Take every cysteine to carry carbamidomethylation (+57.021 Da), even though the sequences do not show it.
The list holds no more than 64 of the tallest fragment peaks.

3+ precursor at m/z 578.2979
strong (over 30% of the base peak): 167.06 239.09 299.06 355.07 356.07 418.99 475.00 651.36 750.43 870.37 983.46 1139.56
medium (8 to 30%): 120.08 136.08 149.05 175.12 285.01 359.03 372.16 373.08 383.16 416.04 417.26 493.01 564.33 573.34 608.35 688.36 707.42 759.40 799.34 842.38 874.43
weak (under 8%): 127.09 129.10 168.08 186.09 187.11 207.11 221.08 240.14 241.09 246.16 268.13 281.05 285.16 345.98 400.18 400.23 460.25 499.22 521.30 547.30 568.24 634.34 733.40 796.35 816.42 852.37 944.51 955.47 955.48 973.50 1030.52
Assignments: 175.12 y1 +R, 246.16 y2 +A, 417.26 y3 +K[Carbamyl], 564.33 y4 +F, 651.36 y5 +S, 750.43 y6 +V, 372.16 b3 +YAH, 799.34 b8, 400.18 b8(2+), 870.37 b9 +A, 983.46 b10 +I, 400.23 y3-NH3, 547.30 y4-NH3, 634.34 y5-NH3, 733.40 y6-NH3, 852.37 b9-H2O, 207.11 a2, 842.38 a9, 955.47 a10, 499.22 internal PGSEGA, 120.08 imm F, 136.08 imm Y
ID: YAHPGSEGAIVSFK[Carbamyl]AR (highly likely)
Modifications: carbamylation on K14 | Formula: C77H117N23O23 | Theoretical neutral mass: 1731.8693 Da | Share of listed intensity explained: 35% | Bond coverage: 9 of 15 | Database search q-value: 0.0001 | Observed mass: 1731.872 Da | Stretches of unproven order: Y1-H3, P4-G8

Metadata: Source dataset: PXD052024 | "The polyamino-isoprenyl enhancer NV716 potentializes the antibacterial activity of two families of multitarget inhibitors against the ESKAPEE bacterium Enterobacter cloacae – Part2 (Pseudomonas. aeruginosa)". organism=Pseudomonas aeruginosa BWHPSA046. Sample conditions: strain: PAO1; material: total cell lysate; extract: streptavidin enrichment of desthiobiotin-clicked proteins. The protease used was trypsin. The instrument used was Q Exactive Plus. Multiply charged fragments may be listed at their singly charged m/z, since the data were charge-deconvoluted.